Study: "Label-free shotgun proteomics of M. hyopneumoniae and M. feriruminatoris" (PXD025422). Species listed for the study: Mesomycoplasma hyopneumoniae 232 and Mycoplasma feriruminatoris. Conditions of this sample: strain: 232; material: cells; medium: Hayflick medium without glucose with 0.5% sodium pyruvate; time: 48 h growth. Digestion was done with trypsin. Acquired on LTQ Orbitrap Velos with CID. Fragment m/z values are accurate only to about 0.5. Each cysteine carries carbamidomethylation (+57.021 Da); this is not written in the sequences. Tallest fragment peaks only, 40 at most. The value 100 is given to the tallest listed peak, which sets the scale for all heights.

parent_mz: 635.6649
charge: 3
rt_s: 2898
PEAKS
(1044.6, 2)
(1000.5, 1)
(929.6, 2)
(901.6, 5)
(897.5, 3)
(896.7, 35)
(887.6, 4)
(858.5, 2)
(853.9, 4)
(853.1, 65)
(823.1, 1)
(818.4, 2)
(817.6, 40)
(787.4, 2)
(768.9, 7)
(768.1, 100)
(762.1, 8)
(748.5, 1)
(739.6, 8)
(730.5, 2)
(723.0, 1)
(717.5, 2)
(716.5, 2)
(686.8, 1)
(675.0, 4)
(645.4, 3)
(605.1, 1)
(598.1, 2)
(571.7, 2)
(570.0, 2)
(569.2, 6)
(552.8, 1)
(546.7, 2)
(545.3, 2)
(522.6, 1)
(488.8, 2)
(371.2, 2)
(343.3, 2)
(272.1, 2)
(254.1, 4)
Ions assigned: {"768.1": "y16^2", "853.1": "y18^2", "817.6": "y17^2", "896.7": "y19^2", "739.6": "y15^2", "254.1": "b3-H2O", "675.0": "y14^2", "645.4": "y6", "716.5": "y7", "787.4": "y8", "371.2": "b4", "929.6": "y10", "1000.5": "y11"}
What it could be:
1) ISAVGENPHAAAAAGINVDK - 99%
Modifications: none; Chemical formula: C81H133N25O28; Monoisotopic mass: 1903.9752 Da; Explained intensity: 79%; Backbone bonds with an ion: 11 of 19; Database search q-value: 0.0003; Observed mass: 1903.973 Da